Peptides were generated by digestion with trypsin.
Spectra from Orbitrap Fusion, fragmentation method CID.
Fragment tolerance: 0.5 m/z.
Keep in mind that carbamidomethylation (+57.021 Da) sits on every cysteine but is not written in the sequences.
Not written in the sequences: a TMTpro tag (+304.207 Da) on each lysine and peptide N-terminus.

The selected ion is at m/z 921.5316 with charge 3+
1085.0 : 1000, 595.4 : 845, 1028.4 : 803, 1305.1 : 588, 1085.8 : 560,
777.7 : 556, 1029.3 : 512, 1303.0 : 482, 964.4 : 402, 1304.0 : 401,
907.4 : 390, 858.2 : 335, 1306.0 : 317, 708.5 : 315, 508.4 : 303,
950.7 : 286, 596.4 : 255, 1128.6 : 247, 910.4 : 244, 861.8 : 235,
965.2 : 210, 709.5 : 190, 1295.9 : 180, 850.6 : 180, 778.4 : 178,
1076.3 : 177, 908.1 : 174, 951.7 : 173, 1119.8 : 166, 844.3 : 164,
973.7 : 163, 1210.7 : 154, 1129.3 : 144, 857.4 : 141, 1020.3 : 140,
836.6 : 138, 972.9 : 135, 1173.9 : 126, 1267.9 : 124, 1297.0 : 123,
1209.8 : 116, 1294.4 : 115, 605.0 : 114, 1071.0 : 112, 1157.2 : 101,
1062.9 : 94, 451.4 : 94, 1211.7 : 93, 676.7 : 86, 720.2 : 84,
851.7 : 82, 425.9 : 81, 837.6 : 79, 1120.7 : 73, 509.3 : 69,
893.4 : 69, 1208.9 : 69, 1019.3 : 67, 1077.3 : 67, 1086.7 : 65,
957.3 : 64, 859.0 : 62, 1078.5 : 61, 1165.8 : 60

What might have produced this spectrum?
{"LKPFLGSSDCVNQISGK": "99%"}

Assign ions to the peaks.
451.4 [y1], 508.4 [y2], 595.4 [y3], 708.5 [y4], 836.6 [y5], 950.7 [y6], 1209.8 [y8], 778.4 [y12++], 957.3 [y15++], 850.6 [b2], 425.9 [b2++], 676.7 [b7++], 720.2 [b8++], 777.7 [b9++], 857.4 [b10++], 907.4 [b11++], 964.4 [b12++], 1028.4 [b13++], 1085.0 [b14++], 1019.3 [b13-H2O++], 509.3 [y2 13C], 596.4 [y3 13C], 709.5 [y4 13C], 837.6 [y5 13C], 851.7 [b2 13C], 951.7 [y6 13C]

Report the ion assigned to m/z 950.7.
mz=950.7; ion=y6; description=the last 6 residues (NQISGK), charge 1+